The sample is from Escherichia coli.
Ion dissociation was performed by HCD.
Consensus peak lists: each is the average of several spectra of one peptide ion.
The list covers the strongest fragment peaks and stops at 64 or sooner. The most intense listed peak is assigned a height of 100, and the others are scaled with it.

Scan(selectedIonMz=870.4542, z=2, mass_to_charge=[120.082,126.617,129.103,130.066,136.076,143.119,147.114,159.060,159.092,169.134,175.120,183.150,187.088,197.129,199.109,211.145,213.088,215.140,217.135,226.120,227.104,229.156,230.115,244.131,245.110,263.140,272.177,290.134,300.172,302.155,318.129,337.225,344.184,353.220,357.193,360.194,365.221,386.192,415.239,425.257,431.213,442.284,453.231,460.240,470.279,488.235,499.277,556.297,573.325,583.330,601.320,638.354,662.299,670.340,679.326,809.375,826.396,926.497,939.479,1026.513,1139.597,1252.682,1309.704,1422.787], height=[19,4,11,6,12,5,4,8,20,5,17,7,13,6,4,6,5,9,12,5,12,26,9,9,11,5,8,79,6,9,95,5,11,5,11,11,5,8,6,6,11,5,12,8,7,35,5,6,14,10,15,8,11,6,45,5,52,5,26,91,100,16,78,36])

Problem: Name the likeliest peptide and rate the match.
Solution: MWIGIISLFPEMFR 99%

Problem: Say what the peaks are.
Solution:
- 175.120: y1
- 453.231: y3
- 679.326: y5
- 826.396: y6
- 939.479: y7
- 1026.513: y8
- 1139.597: y9
- 1252.682: y10
- 1309.704: y11
- 1422.787: y12
- 318.129: b2
- 431.213: b3
- 488.235: b4
- 601.320: b5
- 662.299: y5-NH3
- 809.375: y6-NH3
- 290.134: a2
- 460.240: a4
- 573.325: a5
- 199.109: int(PE-CO)
- 227.104: int(PE)
- 272.177: int(WI-CO)
- 300.172: int(WI)
- 357.193: int(WIG)
- 470.279: int(WIGI)
- 120.082: imm. F
- 159.092: imm. W